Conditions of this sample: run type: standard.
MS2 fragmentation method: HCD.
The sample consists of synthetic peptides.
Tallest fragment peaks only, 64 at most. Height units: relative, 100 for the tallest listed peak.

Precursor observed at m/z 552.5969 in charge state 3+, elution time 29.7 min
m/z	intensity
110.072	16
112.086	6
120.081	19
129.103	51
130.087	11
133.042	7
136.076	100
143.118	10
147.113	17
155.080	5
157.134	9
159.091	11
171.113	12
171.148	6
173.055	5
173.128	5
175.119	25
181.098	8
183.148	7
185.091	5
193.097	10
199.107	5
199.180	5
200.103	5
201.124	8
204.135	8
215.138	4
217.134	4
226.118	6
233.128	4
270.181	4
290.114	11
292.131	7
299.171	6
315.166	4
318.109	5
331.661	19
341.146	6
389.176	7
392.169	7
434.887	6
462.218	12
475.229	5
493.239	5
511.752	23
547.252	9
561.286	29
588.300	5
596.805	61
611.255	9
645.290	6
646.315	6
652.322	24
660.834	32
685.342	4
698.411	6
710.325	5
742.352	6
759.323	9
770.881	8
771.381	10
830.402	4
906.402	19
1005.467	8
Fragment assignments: 175.119 -> y1, 392.169 -> y3, 331.661 -> y5²⁺, 462.218 -> y7²⁺, 511.752 -> y8²⁺, 561.286 -> y9²⁺, 596.805 -> y10²⁺, 660.834 -> y11²⁺, 770.881 -> y13²⁺, 173.055 -> b2, 645.290 -> y5-NH3, 906.402 -> y7-NH3, 1005.467 -> y8-NH3, 318.109 -> b3-H2O, 143.118 -> int(AV-CO), 171.113 -> int(AV), 200.103 -> int(QA), 270.181 -> int(AVV), 292.131 -> int(YQ), 299.171 -> int(QAV), 475.229 -> int(VFNN), 112.086 -> R-NH3 immonium, 120.081 -> F immonium, 133.042 -> C(cam) immonium, 136.076 -> Y immonium, 771.381 -> y13²⁺ 13C
Best hit: DGYQAVVFNNRGC[Carbamidomethyl]R (near certain, 99%)
Modified residues: carbamidomethylation on C13
Theoretical neutral mass: 1654.7634 Da
Error: +3.3 ppm
Order not fixed by the main ion series: F8-N9, N10-R11, G12-C13